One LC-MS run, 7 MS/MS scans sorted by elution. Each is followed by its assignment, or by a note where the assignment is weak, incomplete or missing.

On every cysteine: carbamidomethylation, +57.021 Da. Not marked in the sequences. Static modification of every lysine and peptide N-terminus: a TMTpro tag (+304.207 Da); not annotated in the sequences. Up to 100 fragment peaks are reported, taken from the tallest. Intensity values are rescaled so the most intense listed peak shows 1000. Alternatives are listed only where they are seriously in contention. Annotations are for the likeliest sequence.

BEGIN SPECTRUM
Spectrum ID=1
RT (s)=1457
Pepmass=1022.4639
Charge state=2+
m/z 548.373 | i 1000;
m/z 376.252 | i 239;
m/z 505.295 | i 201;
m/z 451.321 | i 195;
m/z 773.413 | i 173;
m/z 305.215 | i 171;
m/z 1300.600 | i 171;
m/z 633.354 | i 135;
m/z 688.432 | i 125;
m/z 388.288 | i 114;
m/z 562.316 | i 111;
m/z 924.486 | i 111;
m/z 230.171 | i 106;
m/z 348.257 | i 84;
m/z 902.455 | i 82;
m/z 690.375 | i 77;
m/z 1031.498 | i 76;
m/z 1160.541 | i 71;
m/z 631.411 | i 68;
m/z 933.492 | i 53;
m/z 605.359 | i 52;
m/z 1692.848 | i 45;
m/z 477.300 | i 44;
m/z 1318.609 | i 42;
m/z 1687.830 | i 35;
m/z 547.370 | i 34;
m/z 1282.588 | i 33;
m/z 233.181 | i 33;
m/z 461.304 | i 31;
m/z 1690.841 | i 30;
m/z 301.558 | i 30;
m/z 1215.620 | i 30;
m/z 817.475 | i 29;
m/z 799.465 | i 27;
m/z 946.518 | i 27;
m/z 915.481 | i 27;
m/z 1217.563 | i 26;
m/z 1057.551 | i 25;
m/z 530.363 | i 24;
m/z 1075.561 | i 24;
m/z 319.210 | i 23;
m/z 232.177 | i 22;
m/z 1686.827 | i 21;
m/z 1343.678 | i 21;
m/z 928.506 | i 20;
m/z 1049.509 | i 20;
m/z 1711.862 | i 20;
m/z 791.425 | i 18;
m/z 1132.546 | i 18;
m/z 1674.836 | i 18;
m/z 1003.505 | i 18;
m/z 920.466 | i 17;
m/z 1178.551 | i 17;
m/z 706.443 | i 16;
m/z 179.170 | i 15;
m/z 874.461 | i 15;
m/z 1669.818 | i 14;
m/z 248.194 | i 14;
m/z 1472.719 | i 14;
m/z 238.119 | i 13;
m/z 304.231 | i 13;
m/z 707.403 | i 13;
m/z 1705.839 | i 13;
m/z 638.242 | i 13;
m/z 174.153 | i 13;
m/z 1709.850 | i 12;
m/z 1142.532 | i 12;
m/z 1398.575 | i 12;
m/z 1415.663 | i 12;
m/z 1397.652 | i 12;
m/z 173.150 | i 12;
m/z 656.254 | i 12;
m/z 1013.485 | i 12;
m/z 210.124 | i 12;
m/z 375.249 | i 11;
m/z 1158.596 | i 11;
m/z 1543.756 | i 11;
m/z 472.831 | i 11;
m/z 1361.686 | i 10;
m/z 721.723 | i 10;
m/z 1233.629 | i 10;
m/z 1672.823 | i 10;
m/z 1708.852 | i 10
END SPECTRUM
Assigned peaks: 305.215 tag ion, 348.257 a1, 376.252 b1, 451.321 y1, 477.300 a2, 505.295 b2, 530.363 y2-H2O, 548.373 y2, 562.316 b3, 605.359 a4, 631.411 y3-H3PO4, 633.354 b4, 688.432 y4-H3PO4, 690.375 b5, 773.413 b6-H3PO4, 817.475 y5-H3PO4, 902.455 b7-H3PO4, 946.518 y6-H3PO4, 1031.498 b8-H3PO4, 1075.561 y7-H3PO4, 1160.541 b9-H3PO4, 1217.563 b10-H3PO4, 1398.575 b11-H3PO4
Call: AEGAGT[+79.9663]EEEGT[+79.9663]PK
How sure: 99%
Other possibilities: none found
PTMs: phosphorylation on T6 and phosphorylation on T11 | Calculated mass: 2042.9096 Da | Protein: Brain acid soluble protein 1 (Basp1, Q91XV3) | Residues: 26-38 | Order not shown by the fragments: T6-T11

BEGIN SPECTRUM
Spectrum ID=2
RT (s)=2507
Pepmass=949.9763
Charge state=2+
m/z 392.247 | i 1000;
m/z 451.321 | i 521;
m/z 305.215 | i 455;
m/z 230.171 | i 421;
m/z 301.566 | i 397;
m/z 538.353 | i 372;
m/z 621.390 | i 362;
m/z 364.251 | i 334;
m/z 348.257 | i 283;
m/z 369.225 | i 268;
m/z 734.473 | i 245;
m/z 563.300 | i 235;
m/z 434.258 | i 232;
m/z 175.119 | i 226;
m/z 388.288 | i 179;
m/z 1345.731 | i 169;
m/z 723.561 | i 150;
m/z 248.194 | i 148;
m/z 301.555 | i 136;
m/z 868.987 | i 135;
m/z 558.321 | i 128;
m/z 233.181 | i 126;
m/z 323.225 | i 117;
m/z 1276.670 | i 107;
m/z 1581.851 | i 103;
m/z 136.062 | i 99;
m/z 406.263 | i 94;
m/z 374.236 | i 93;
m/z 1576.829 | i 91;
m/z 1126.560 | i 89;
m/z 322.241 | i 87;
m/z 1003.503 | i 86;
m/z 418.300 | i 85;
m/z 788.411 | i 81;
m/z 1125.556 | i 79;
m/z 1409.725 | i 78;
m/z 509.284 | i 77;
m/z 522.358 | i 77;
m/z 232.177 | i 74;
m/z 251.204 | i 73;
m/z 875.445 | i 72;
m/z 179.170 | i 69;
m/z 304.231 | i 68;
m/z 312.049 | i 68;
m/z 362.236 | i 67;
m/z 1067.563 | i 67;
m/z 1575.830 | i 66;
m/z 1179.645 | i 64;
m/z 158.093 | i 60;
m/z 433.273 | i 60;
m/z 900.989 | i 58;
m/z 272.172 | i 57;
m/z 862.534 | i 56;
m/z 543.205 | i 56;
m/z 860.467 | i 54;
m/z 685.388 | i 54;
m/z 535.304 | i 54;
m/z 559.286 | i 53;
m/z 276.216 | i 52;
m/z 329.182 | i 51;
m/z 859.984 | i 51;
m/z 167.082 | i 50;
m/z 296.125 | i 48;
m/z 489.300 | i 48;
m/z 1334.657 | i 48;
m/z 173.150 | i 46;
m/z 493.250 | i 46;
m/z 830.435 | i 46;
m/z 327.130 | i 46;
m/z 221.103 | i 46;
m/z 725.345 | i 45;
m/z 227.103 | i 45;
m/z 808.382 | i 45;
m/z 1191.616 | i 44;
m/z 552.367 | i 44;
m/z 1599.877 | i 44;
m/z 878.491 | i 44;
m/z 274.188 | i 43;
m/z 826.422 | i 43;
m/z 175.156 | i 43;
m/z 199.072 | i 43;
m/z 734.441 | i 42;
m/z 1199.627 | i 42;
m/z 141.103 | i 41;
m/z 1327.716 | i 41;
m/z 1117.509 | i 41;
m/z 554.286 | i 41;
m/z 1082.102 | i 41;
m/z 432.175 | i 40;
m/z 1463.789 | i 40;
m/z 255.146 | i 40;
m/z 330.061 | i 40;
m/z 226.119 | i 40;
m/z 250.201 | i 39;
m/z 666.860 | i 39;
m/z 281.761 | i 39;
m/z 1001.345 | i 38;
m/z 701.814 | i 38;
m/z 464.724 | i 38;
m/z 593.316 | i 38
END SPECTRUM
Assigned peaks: 305.215 tag ion, 329.182 int SQL, 364.251 a1, 392.247 b1, 451.321 y1, 489.300 b2, 538.353 y2, 558.321 b3-H3PO4, 621.390 y3-CH4SO, 685.388 y3, 734.473 y4-CH4SO, 788.411 b5-H3PO4, 862.534 y5-CH4SO, 875.445 b6-H3PO4, 900.989 precursor-H3PO4(2+), 1003.503 b7-H3PO4, 1409.725 y10-H3PO4
Call: SPS[+79.9663]TESQLM[+15.9949]SK
How sure: 65%
Other possibilities: SPST[+79.9663]ESQLM[+15.9949]SK (prob. 20%); SPSTES[+79.9663]QLM[+15.9949]SK (prob. 15%)
Protein: Beta-adducin (Add2, Q9QYB8) | Residues: 530-540

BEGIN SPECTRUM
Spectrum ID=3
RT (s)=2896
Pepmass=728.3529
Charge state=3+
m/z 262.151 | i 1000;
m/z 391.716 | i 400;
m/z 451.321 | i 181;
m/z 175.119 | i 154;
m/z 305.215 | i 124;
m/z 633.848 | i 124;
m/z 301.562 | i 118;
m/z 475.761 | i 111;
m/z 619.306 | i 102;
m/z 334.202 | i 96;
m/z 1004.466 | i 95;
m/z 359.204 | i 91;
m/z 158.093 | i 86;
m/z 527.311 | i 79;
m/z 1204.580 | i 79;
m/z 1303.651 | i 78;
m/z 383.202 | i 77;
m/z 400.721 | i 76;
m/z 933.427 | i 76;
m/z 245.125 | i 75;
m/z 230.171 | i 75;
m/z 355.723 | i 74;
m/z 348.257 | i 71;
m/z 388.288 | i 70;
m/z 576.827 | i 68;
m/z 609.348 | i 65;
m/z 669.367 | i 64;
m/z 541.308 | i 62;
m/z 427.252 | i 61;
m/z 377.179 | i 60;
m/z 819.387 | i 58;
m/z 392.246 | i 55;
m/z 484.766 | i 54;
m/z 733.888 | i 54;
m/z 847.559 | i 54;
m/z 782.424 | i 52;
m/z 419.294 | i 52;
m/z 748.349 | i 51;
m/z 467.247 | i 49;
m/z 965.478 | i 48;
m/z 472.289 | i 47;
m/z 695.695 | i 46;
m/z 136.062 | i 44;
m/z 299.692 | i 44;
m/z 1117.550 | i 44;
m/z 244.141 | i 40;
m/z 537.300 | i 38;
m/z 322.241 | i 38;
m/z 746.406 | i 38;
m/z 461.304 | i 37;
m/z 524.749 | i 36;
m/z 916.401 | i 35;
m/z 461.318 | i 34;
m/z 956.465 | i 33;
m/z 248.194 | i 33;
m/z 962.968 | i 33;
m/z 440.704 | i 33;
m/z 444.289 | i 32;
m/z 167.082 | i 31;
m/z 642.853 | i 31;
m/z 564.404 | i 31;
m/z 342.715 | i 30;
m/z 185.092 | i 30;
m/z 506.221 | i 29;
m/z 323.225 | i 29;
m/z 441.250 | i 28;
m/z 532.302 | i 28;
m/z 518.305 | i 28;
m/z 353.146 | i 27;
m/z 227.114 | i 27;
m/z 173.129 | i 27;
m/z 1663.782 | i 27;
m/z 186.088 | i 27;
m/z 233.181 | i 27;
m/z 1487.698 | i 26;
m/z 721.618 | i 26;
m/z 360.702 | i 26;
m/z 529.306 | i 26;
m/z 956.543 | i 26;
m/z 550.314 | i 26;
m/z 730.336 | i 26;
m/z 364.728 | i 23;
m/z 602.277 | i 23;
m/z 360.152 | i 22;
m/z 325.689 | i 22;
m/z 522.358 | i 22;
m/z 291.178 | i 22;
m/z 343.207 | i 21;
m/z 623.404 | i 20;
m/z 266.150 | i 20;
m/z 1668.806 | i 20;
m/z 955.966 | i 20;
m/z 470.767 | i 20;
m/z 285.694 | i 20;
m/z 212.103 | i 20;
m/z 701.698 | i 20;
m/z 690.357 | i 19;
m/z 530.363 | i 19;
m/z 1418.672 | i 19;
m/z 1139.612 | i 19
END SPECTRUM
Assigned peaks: 158.093 y1-NH3, 175.119 y1, 186.088 int AN, 244.141 y2-H2O, 245.125 y2-NH3, 262.151 y2, 291.178 b2-NH3(2+), 299.692 b2(2+), 305.215 tag ion, 334.202 b3-H3PO4(2+), 360.152 y3-NH3, 377.179 y3, 391.716 b4-H3PO4(2+), 440.704 b4(2+), 441.250 b5-H3PO4(2+), 461.318 b1, 484.766 b6-H3PO4(2+), 506.221 y4, 524.749 b6-H2O(2+), 541.308 b7-H3PO4(2+), 576.827 b8-H3PO4(2+), 602.277 y5-NH3, 619.306 y5, 633.848 b9-H3PO4(2+), 669.367 b10-H3PO4(2+), 695.695 precursor-H3PO4(3+), 730.336 y6-H2O, 733.888 b11-H3PO4(2+), 748.349 y6, 782.424 b4-H3PO4, 819.387 y7, 916.401 y8-NH3, 933.427 y8, 1004.466 y9, 1117.550 y10, 1204.580 y11, 1303.651 y12, 1418.672 y13, 1487.698 y14-H3PO4
Call: RHS[+79.9663]DVSLANAELEDSR
How sure: 99%
Other possibilities: none found
PTMs: phosphorylation on S3 | Calculated mass: 2182.0340 Da | Protein: Regulating synaptic membrane exocytosis protein 2 (Rims2, Q9EQZ7) | Residues: 407-422 | Order not shown by the fragments: none

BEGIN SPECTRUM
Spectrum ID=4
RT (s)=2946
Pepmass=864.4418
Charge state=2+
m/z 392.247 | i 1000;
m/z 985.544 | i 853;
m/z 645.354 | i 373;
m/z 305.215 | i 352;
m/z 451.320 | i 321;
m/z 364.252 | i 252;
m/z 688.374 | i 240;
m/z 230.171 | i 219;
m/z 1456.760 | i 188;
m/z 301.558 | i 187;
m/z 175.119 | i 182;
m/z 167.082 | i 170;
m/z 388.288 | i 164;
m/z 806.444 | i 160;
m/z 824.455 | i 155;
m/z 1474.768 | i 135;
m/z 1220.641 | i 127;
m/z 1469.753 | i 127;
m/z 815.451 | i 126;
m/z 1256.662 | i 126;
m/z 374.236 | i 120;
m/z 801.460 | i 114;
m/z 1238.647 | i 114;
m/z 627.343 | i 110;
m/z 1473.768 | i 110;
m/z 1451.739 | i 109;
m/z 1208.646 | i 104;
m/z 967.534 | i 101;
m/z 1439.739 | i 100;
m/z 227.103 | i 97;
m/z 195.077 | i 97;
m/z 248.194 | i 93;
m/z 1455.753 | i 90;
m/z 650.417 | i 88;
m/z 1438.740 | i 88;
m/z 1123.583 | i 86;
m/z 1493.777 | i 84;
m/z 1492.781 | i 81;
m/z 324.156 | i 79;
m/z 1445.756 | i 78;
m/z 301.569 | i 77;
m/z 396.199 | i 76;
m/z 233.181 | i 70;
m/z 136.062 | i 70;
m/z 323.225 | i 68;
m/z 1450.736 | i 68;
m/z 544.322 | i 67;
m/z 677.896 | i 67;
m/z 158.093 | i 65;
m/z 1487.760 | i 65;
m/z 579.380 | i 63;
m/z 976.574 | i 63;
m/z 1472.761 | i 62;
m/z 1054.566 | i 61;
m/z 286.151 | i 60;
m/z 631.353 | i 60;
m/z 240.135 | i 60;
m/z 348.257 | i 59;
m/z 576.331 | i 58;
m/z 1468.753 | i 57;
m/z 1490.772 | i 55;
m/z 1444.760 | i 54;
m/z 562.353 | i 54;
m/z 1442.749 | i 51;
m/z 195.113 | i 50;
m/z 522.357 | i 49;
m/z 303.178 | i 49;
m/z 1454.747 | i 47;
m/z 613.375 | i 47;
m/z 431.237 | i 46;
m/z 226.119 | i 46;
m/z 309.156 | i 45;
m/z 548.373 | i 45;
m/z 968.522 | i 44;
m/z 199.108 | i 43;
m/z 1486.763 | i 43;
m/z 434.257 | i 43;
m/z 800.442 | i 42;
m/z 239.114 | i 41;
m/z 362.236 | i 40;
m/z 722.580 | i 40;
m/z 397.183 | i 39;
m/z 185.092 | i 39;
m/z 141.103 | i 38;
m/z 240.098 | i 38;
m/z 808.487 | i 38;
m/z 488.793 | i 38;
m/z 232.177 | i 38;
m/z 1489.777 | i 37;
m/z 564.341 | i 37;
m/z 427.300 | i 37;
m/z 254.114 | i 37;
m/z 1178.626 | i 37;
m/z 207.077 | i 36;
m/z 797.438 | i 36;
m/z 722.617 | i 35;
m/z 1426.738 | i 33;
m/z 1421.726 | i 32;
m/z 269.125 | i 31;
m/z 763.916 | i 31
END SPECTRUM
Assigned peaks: 158.093 y1-NH3, 175.119 y1, 286.151 y2-NH3, 303.178 y2, 305.215 tag ion, 364.252 a1, 392.247 b1, 431.237 y3, 544.322 y4, 576.331 b3, 631.353 y5, 645.354 b4-H3PO4, 688.374 y6, 801.460 y7, 815.451 precursor-H3PO4(2+), 967.534 y9-H2O, 968.522 y9-NH3, 985.544 y9, 1054.566 y10-H3PO4, 1238.647 y12-H3PO4
Call: SPSS[+79.9663]PSLGSLQQR
How sure: 99%
Other possibilities: none found
PTMs: phosphorylation on S4 | Calculated mass: 1726.8576 Da | Protein: CAP-Gly domain-containing linker protein 3 (Clip3, B9EHT4) | Residues: 399-411 | Order not shown by the fragments: P2-S3, P5-S6

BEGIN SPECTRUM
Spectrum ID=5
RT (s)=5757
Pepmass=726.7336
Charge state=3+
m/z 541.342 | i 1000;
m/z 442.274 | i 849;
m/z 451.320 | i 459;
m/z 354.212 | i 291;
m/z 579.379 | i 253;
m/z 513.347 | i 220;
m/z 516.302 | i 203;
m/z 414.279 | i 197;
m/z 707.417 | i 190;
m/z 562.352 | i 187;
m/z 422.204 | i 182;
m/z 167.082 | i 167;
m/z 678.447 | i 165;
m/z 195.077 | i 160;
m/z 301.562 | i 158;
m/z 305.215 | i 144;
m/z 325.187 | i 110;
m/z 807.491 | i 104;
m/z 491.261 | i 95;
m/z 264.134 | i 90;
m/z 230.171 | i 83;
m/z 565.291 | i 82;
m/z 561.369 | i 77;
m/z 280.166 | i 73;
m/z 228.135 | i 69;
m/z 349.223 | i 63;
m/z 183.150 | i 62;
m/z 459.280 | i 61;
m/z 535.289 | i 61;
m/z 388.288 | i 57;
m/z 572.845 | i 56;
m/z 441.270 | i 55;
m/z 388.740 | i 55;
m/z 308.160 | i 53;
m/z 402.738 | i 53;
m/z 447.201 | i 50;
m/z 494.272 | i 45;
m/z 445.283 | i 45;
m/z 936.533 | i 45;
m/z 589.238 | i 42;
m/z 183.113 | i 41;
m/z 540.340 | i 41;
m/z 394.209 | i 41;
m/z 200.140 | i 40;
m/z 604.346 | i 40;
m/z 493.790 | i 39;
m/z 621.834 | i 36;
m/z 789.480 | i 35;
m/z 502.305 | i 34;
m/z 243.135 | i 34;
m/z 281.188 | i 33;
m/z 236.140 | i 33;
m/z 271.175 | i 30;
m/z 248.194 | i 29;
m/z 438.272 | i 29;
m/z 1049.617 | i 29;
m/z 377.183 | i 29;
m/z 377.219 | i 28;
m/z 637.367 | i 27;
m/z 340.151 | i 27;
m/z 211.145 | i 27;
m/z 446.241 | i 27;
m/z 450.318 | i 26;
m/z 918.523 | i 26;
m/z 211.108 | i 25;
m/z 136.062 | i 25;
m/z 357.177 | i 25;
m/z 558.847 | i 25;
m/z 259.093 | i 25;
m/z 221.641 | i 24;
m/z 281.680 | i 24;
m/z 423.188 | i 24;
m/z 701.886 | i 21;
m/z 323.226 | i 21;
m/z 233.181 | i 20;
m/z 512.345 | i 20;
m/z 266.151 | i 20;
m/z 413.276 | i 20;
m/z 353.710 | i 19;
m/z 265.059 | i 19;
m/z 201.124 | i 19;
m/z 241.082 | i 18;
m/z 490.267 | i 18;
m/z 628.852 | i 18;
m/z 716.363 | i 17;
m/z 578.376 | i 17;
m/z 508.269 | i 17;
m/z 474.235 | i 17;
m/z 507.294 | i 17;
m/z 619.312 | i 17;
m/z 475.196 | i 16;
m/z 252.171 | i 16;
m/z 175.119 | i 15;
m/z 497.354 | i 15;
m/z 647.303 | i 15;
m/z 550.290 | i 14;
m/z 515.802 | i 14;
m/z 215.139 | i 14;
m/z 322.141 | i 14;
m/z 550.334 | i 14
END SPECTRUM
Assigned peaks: 183.150 int PL-CO, 200.140 int LN-CO, 211.145 int PL, 215.139 int LE-CO, 221.641 b1(2+), 228.135 int LN, 241.082 int EE-H2O, 243.135 int LE, 259.093 int EE, 265.059 int PS[+79.9663], 271.175 b2(2+), 281.680 y2-NH3(2+), 305.215 tag ion, 325.187 int PLN, 354.212 b4-H3PO4(2+), 357.177 int NLE, 402.738 b5-H3PO4(2+), 414.279 a1, 438.272 int PLNL, 442.274 b1, 451.320 y1, 459.280 b6-H3PO4(2+), 475.196 int PS[+79.9663]PL, 508.269 b6(2+), 513.347 a2, 516.302 b7-H3PO4(2+), 541.342 b2, 561.369 y2-H2O, 562.352 y2-NH3, 565.291 b7(2+), 572.845 b8-H3PO4(2+), 579.379 y2, 589.238 int PS[+79.9663]PLN, 621.834 b8(2+), 637.367 b9-H3PO4(2+), 678.447 y3, 701.886 b10-H3PO4(2+), 707.417 b4-H3PO4, 789.480 y4-H2O, 807.491 y4, 918.523 y5-H2O, 936.533 y5, 1049.617 y6
Call: HVPS[+79.9663]PLNLEEVQK
How sure: 99%
Other possibilities: none found
PTMs: phosphorylation on S4 | Calculated mass: 2177.1743 Da | Protein: SH3-containing GRB2-like protein 3-interacting protein 1 (Sgip1, Q8VD37) | Residues: 368-380 | Order not shown by the fragments: P3-L6

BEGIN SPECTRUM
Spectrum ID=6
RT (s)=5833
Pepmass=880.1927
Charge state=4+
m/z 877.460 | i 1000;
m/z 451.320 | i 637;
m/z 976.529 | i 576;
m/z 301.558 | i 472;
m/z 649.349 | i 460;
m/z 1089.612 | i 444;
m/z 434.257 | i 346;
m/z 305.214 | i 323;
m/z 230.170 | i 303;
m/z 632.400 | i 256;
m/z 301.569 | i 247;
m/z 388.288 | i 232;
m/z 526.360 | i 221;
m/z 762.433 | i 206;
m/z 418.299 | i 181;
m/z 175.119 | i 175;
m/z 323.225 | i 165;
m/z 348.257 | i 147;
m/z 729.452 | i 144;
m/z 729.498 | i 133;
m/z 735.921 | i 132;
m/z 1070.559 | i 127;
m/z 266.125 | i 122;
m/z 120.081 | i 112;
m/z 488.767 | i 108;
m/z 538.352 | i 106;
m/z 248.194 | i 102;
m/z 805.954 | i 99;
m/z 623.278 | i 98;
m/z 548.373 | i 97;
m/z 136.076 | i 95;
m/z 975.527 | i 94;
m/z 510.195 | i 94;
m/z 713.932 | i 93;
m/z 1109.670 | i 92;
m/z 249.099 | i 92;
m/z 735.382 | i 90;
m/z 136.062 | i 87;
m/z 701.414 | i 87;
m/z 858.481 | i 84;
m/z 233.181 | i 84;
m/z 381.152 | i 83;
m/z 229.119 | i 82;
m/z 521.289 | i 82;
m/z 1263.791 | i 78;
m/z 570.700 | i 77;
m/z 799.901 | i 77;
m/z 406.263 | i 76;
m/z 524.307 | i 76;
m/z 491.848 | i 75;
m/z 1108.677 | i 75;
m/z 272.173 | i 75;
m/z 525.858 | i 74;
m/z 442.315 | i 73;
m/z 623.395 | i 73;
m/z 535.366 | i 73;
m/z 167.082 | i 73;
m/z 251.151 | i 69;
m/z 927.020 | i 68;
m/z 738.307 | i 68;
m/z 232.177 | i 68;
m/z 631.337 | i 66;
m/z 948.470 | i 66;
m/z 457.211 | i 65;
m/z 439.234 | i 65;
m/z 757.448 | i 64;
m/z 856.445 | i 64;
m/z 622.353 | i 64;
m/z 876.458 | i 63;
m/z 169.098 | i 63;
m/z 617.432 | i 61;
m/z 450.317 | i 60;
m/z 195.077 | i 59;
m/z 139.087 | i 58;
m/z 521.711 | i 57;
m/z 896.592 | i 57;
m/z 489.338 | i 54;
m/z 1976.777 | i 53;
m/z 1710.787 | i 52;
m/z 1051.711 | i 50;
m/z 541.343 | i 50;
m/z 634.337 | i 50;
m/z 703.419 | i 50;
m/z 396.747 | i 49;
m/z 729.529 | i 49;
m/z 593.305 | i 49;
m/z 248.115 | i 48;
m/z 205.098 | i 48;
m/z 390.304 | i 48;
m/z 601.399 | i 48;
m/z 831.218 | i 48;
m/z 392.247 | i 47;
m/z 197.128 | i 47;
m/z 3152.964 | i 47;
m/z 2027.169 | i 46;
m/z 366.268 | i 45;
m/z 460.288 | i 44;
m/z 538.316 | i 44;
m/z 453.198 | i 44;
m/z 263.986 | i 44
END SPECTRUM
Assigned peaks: 136.076 imm(Y), 229.119 int ID, 251.151 int LH, 266.125 int HQ, 305.214 tag ion, 381.152 int HQD, 406.263 a1, 434.257 b1, 442.315 y2(2+), 451.320 y1, 491.848 y3(2+), 510.195 int HQDE, 521.289 b2, 526.360 y4-H3PO4(2+), 631.337 b3-H2O, 632.400 y6-H3PO4(2+), 649.349 b3, 713.932 y7-H3PO4(2+), 735.382 b10(2+), 762.433 b4, 799.901 b11(2+), 856.445 b12(2+), 877.460 b5, 948.470 b14-H3PO4(2+), 976.529 b6, 1051.711 y4-H3PO4, 1089.612 b7, 1263.791 y6-H3PO4
Call: ESQIDVLHQDELDS[+79.9663]YPDS[+79.9663]VKK
How sure: 98%
Other possibilities: none found
PTMs: phosphorylation on S14 and phosphorylation on S18 | Calculated mass: 3516.7248 Da | Protein: Nectin-3 (Nectin3, Q9JLB9) | Residues: 452-472 | Order not shown by the fragments: H8-D10, D13-S18

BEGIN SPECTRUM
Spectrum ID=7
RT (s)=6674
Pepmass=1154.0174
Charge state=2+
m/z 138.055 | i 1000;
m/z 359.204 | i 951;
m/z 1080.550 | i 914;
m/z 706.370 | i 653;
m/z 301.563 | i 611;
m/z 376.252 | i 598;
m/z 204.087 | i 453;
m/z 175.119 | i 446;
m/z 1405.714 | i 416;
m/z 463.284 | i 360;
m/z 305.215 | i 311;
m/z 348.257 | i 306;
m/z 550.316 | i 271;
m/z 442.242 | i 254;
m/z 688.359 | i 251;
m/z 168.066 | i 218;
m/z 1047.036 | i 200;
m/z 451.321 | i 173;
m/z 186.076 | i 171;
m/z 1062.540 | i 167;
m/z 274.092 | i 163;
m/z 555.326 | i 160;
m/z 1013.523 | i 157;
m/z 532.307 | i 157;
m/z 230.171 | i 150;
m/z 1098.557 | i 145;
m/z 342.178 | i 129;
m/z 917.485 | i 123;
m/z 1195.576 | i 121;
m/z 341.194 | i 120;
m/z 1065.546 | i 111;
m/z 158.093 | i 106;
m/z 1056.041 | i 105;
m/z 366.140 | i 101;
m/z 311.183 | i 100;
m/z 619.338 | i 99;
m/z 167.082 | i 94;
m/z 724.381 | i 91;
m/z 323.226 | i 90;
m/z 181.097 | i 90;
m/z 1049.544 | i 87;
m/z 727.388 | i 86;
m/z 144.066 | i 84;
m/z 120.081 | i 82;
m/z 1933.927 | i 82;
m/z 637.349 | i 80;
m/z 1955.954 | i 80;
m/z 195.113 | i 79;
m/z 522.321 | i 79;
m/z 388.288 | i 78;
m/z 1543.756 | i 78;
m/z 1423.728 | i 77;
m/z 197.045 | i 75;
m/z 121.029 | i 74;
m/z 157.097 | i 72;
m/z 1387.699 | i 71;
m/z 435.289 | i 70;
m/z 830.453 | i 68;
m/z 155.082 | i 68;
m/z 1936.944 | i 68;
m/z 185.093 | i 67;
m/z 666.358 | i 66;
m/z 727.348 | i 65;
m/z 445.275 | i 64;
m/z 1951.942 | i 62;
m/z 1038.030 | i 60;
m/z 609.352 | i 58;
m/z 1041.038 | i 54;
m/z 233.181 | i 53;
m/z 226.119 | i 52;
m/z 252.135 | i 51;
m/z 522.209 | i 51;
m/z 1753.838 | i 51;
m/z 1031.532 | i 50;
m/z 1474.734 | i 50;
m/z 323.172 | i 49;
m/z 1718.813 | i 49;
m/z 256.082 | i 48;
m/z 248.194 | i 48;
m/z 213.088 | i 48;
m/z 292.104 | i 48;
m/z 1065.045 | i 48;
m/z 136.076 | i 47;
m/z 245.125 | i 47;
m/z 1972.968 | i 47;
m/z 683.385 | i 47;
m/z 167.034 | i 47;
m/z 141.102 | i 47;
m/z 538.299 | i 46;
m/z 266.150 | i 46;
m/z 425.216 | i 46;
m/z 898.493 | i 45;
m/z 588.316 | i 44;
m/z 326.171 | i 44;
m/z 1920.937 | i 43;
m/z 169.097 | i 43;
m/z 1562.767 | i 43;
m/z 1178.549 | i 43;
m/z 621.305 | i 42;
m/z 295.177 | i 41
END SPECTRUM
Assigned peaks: 120.081 imm(F), 136.076 imm(Y), 157.097 int PS-CO, 158.093 y1-NH3, 167.082 int PS-H2O, 175.119 y1, 185.093 int PS, 245.125 y2-NH3, 305.215 tag ion, 326.171 int PLD, 341.194 y3-H2O, 342.178 y3-NH3, 348.257 a1, 359.204 y3, 376.252 b1, 435.289 a2, 442.242 y4-H3PO4, 445.275 b2-H2O, 463.284 b2, 522.209 y4-H2O, 522.321 a3, 532.307 b3-H2O, 550.316 b3, 555.326 y5-H3PO4, 609.352 a4, 619.338 b4-H2O, 637.349 b4, 683.385 y6-H3PO4, 706.370 b5-H3PO4, 830.453 y7-H3PO4, 917.485 y8-H3PO4, 1031.532 b8-H3PO4, 1080.550 y9-H3PO4, 1195.576 y10-H3PO4, 1405.714 y12-H3PO4
Call: ASSSS[+79.9663]PLDYSFQLT[+79.9663]PSR
How sure: 98%
Other possibilities: none found
PTMs: phosphorylation on S5 and phosphorylation on T14 | Calculated mass: 2306.0194 Da | Protein: Serine/threonine-protein kinase PAK 5 (Pak5, Q8C015) | Residues: 222-238 | Order not shown by the fragments: S5-T14, P15-S16

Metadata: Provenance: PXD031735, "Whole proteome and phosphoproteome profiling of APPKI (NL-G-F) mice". The sample was taken from Mus musculus. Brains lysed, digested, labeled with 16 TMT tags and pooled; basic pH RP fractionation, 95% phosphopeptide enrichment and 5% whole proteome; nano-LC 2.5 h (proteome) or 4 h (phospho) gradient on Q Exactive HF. Sample conditions: material: brain. enzyme=trypsin. Acquisition details: instrument Q Exactive HF, fragmentation HCD.